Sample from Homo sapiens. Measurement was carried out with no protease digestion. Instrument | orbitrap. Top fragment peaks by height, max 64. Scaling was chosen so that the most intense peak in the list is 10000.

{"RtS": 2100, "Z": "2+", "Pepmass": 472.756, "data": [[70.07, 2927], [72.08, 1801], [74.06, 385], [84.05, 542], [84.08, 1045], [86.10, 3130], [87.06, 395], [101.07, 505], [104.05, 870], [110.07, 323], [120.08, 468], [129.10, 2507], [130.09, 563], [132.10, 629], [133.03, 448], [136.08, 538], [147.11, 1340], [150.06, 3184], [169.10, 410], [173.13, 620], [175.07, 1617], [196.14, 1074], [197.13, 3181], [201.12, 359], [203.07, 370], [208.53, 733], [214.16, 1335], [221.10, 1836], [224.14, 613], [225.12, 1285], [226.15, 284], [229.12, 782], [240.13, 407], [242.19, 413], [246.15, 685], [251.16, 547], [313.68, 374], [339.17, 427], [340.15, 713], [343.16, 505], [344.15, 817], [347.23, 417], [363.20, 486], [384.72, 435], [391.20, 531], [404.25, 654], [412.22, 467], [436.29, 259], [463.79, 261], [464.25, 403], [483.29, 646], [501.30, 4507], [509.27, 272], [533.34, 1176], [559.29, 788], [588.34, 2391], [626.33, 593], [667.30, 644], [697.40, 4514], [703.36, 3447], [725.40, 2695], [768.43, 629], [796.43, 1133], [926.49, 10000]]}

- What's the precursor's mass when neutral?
  The neutral mass is 943.497 Da, from (m/z − 1.00728) × 2.

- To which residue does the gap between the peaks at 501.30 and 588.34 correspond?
  The interval measures 87.04 and matches serine (S), residue mass 87.03.

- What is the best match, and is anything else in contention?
  * QLDSPGSLK | 99%

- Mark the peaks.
  - 70.07: imm. P
- 84.05: imm. Q-NH3
- 84.08: imm. K-NH3
- 86.10: imm. L/I
- 101.07: a(1)
- 129.10: y(1)-H2O
- 130.09: y(1)-NH3
- 147.11: y(1)
- 214.16: a(2)
- 224.14: b(2)-H2O
- 225.12: b(2)-NH3
- 242.19: y(2)-H2O
- 251.16: y(5)^2+
- 339.17: b(3)-H2O
- 340.15: b(3)-NH3
- 347.23: y(3)
- 404.25: y(4)
- 483.29: y(5)-H2O
- 501.30: y(5)
- 588.34: y(6)
- 667.30: b(7)-H2O
- 703.36: y(7)

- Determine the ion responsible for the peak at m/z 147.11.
  You are looking at y(1) at m/z 147.11, which corresponds to the last residue (K), charge 1+.

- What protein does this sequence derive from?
  Inositol 1,4,5-trisphosphate receptor-interacting protein (ITPRIP, Q8IWB1), residues 327 to 335.

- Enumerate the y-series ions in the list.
  y1, y3, y4, y5, y6 and y7.